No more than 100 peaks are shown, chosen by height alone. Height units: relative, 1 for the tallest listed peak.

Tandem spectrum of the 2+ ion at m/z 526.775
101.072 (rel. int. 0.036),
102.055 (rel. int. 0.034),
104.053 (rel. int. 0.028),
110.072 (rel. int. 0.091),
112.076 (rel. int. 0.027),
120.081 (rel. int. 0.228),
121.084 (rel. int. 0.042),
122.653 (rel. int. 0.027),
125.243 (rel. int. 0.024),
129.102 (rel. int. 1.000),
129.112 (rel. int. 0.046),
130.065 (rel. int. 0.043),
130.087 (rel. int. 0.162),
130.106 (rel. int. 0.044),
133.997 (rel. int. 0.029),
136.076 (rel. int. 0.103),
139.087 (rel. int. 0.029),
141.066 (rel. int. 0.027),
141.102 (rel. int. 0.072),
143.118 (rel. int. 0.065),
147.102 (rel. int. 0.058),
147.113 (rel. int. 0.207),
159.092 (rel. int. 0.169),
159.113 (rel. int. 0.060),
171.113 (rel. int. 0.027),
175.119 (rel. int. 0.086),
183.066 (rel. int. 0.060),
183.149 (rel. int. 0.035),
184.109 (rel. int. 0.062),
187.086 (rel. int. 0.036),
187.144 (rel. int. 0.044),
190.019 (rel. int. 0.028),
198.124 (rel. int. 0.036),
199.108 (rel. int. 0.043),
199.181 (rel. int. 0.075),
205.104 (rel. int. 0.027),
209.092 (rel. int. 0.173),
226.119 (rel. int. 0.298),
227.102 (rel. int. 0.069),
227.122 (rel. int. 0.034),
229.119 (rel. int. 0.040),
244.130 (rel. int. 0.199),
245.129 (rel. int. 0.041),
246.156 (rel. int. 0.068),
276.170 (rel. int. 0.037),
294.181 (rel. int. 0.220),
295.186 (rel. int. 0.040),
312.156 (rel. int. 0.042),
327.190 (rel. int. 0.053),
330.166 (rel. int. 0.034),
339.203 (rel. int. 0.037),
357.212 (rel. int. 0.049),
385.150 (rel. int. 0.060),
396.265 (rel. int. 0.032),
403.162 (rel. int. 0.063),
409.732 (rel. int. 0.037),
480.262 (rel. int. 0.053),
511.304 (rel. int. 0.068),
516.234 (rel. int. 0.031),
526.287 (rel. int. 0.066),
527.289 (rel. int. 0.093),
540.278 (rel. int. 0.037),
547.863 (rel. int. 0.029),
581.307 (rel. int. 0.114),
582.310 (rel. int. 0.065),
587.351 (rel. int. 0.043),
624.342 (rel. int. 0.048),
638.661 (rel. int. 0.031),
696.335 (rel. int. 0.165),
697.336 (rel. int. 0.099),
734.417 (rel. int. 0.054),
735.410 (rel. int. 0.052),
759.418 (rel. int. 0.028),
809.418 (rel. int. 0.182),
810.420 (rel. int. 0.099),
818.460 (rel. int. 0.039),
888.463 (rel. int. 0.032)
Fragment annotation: y1-H2O 129.102, b2-H2O 226.119, Imm-F 120.081, y2 294.181, y1 147.113, b2 244.130, y6 809.418, Imm-W 159.092, y5 696.335, y1-NH3 130.087, y4 581.307, y5 M+1 697.336, y6 M+1 810.420, b2-NH3 227.102, y4 M+1 582.310, internal DTW 403.162, internal DTW-H2O 385.150, y3 480.262, b3 357.212, Imm-F M+1 121.084, internal IDT-H2O 312.156, y2 M+1 295.186, y2-H2O 276.170, b3-H2O 339.203, b2-H2O M+1 227.122, internal IDT 330.166
Top hit: DKIDTWFK
Reliability: very high, 99%
Matched intensity: 60%
Backbone bonds with an ion: 6 of 7
Taxon: Chlamydomonas reinhardtii
Measured neutral mass: 1051.535 Da

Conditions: The biological material was derived from Chlamydomonas reinhardtii. The digesting enzyme was trypsin. These are HCD spectra acquired on Q Exactive HF.